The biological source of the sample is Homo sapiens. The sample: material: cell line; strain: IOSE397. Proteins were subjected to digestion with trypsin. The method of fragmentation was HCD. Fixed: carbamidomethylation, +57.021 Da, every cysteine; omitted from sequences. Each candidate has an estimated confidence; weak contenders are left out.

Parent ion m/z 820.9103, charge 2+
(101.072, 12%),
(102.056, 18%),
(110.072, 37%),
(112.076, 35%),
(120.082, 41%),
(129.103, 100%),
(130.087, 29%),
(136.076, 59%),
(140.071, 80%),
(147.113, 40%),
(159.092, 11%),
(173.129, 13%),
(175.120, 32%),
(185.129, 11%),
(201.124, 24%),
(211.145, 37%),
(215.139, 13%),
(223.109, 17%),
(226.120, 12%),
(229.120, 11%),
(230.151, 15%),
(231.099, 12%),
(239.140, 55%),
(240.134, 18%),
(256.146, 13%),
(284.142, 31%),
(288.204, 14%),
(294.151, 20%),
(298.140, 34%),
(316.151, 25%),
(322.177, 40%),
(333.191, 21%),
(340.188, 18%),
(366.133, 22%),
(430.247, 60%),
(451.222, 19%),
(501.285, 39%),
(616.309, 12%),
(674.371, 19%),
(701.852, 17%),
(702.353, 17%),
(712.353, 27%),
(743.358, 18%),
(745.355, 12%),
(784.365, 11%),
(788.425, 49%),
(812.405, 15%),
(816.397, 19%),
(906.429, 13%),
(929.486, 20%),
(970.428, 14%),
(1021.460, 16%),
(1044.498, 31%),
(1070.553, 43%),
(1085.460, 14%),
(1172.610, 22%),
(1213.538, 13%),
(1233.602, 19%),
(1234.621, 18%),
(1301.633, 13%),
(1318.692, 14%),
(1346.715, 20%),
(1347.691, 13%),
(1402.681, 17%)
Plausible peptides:
- [Acetyl]-PVTEKDLAEDAPWK - 0.90
Marked peaks: 147.113 is y(1) | 333.191 is y(2) | 430.247 is y(3) | 501.285 is y(4) | 616.309 is y(5) | 745.355 is y(6) | 816.397 is y(7) | 929.486 is y(8) | 1044.498 is y(9) | 1172.610 is y(10) | 1301.633 is y(11) | 1402.681 is y(12) | 701.852 is y(12)++ | 140.071 is b(1) | 239.140 is b(2) | 340.188 is b(3) | 712.353 is b(6) | 129.103 is y(1)-H2O | 130.087 is y(1)-NH3 | 322.177 is b(3)-H2O | 451.222 is b(4)-H2O | 112.076 is a(1) | 211.145 is a(2) | 812.405 is precursor-NH3++ | 173.129 is int(VT-CO) | 185.129 is int(LA) | 201.124 is int(VT) | 229.120 is int(DL) | 231.099 is int(TE) | 256.146 is int(PW-CO) | 284.142 is int(PW) | 102.056 is E immonium | 159.092 is W immonium | 702.353 is y(12)++ isotope